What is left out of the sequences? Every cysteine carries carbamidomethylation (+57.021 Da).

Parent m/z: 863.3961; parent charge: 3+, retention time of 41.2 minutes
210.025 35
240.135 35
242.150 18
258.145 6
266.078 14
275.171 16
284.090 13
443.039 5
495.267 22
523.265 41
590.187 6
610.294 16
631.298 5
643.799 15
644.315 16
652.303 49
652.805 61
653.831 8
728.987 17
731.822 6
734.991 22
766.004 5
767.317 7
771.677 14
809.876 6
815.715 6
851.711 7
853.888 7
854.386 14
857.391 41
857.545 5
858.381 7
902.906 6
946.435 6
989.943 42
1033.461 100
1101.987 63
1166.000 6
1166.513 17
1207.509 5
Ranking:
1. GSLQHSSSGERPGQGENLAMTCER - strong
Modified residues: only the fixed ones
Formula: C101H166N36O40S2
Monoisotopic mass: 2587.1503 Da
Matched intensity: 54%
Cleavages seen: 10 of 23
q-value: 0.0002
Observed mass: 2587.166 Da
Marked peaks:
1033.461,y19^2+
1101.987,y20^2+
989.943,y18^2+
857.391,p-H2O^3+
523.265,b5
240.135,b3-H2O
495.267,a5
242.150,int LQ
610.294,b6
767.317,y6
946.435,y17^2+
809.876,y14^2+
258.145,b3
902.906,y16^2+
731.822,y13^2+
1166.000,y21^2+
1207.509,b23^2+

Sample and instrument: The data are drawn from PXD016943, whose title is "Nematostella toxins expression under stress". The analysed material came from Nematostella vectensis. The sample: material: whole polyps (3 females pooled); strain: North Carolina population; treatment: control (20 °C, normal conditions). Protease used: trypsin. Acquired on Q Exactive with HCD.